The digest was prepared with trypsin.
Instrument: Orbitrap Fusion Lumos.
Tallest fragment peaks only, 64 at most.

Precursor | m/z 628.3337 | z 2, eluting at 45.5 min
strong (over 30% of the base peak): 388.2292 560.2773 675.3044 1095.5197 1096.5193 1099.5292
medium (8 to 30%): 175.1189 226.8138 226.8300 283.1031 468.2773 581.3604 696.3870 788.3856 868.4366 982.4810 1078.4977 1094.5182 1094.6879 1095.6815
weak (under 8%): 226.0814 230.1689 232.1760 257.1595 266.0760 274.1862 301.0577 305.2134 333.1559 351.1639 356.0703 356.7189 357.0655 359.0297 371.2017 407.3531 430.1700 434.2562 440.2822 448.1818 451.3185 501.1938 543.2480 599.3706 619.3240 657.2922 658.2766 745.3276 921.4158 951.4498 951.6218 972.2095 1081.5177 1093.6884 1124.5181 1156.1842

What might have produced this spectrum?
#1 [+304.2071]-YLN[+0.9840]GDNVR [0.99]

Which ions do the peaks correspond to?
y(1) 175.12
y(2)-NH3 257.16
y(2) 274.19
cleaved tag 305.21
y(3)-NH3 371.20
y(3) 388.23
a(1) 440.28
b(1) 468.28
y(5)-NH3 543.25
y(5) 560.28
b(2) 581.36
prec-H2O^2 619.32
y(6)-H2O 657.29
y(6)-NH3 658.28
y(6) 675.30
b(3) 696.39
y(7) 788.39
b(5) 868.44
b(6) 982.48

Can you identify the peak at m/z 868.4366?
m/z 868.4366 is due to b(5), that is, the first 5 residues (YLNGD), charge 1+.

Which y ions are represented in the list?
y1, y2, y3, y5, y6 and y7.

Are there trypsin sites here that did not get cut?
None were missed.